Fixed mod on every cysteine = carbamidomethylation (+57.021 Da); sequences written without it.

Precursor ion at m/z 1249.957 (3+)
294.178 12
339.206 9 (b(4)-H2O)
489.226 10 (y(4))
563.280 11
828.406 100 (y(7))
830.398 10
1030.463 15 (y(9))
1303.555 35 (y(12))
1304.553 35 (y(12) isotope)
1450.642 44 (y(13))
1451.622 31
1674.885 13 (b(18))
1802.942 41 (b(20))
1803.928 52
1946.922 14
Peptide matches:
1. AALTVGNDTGPTHLLAAAGAPTIALFSDASDPELCGPR | 60%

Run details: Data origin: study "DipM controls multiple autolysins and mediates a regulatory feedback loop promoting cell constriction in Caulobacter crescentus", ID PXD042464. Source organism: Caulobacter vibrioides. Sample details: strain: NA1000 derivative; material: cells; extract: anti-FLAG co-immunoprecipitation after formaldehyde crosslinking. For digestion, trypsin was used. MS2 spectra: HCD, acquired on Q Exactive Plus.